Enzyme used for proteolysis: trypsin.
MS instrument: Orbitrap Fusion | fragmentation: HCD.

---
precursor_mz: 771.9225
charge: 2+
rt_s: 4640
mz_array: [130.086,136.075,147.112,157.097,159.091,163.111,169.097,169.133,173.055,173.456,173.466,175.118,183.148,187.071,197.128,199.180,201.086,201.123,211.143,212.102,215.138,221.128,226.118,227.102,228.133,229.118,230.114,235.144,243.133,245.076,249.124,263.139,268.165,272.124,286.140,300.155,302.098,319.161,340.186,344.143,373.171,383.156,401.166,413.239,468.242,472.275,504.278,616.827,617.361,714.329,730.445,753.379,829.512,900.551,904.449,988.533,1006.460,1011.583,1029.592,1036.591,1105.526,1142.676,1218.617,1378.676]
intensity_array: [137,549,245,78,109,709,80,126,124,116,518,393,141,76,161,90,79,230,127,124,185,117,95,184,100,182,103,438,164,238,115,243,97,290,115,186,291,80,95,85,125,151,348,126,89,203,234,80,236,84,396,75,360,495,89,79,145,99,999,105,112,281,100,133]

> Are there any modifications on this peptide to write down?
No, there is none to report.

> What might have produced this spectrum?
VGDEIEAVILTLDR 99%

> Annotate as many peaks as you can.
y9 = 1029.592, y8 = 900.551, y6 = 730.445, y1 = 175.118, y7 = 829.512, b4 = 401.166, int(GDE) = 302.098, b3 = 272.124, y10 = 1142.676, y5 = 617.361, y4 = 504.278, int(EAV) = 300.155, b4-H2O = 383.156, int(IEAV) = 413.239, a4 = 373.171, y9-H2O = 1011.583, b7 = 714.329, b2 = 157.097

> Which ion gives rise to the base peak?
The peak at m/z 1029.592 is y9: the last 9 residues (EAVILTLDR), charge 1+.

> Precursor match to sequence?
The calculated value is m/z 771.9223, and the resulting error is +0.2 ppm.

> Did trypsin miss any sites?
None present.

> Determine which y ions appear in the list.
y1, y4, y5, y6, y7, y8, y9 and y10.